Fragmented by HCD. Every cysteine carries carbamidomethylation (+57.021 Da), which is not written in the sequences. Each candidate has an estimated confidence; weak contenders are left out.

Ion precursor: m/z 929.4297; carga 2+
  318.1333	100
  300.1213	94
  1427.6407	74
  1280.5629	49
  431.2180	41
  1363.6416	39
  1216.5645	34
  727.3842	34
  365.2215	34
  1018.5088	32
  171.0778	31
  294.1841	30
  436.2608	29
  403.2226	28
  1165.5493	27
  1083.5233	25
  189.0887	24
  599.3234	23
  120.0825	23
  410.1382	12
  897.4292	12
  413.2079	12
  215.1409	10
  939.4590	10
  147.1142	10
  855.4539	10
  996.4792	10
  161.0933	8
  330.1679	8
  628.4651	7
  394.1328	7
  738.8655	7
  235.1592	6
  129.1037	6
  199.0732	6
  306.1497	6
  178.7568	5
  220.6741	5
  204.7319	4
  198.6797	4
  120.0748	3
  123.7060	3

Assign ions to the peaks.
147.11 -> y1 +K; 294.18 -> y2 +F; 365.22 -> y3 +A; 436.26 -> y4 +A; 599.32 -> y5 +Y; 727.38 -> y6 +Q; 1018.51 -> y8 +YQ; 1165.55 -> y9 +M[Oxidation]; 1280.56 -> y10 +D; 1427.64 -> y11 +F; 189.09 -> b2 +TS; 318.13 -> b3 +E; 431.22 -> b4 +I; 129.10 -> y1-H2O; 1363.64 -> y11-CH4SO; 171.08 -> b2-H2O; 300.12 -> b3-H2O; 413.21 -> b4-H2O; 161.09 -> a2; 403.22 -> a4; 897.43 -> parent-CH4SO++; 306.15 -> int. YAA; 330.17 -> int. SEI; 120.08 -> imm F

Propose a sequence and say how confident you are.
TSEIFDM[Oxidation]YQQYAAFK 99%

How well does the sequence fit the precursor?
That is an error of +8.5 ppm, since the calculated m/z is 929.4218.

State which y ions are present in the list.
y1, y2, y3, y4, y5, y6, y8, y9, y10 and y11.